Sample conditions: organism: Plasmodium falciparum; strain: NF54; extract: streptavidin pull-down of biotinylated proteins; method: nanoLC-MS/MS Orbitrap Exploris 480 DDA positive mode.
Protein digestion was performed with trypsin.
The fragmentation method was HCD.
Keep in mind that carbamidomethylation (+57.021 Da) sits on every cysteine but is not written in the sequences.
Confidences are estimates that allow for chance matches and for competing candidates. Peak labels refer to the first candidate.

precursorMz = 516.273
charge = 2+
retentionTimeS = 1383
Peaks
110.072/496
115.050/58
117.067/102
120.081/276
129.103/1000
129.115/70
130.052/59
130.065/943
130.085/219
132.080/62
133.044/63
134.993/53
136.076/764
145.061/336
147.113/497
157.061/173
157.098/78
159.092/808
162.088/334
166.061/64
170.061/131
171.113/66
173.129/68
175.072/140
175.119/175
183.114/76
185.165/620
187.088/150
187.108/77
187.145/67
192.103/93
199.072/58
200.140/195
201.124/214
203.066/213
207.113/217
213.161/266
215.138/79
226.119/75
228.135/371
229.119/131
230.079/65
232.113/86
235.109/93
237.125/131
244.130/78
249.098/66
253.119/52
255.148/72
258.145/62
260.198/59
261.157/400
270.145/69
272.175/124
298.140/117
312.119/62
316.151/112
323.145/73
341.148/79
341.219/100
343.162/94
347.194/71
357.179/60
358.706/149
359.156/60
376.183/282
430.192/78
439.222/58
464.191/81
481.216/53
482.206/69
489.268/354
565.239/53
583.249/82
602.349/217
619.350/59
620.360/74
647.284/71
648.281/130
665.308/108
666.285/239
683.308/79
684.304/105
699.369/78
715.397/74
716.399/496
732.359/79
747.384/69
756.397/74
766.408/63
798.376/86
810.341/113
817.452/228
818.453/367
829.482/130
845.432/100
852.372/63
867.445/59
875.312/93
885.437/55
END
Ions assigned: y1 +K 147.113; y2 +N 261.157; y3 +D 376.183; y4 +I 489.268; y5 +I 602.349; y6 +N 716.399; y6 2+ 358.706; y7 +I 829.482; b2 +SD 203.066; b3 +I 316.151; b4 +N 430.192; b8 885.437; y1-H2O 129.103; y1-NH3 130.085; y2-NH3 244.130; y3-NH3 359.156; y6-NH3 699.369; b3-H2O 298.140; a2 175.072; internal-INI 341.219; internal-DIN 343.162
Putative peptide: SDINIIDNK
Conf.: confident
Molecular formula: C43H74N12O17; Share of listed intensity explained: 29%; Bonds covered: 7 of 8; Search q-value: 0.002; Order taken from the database: S1-D2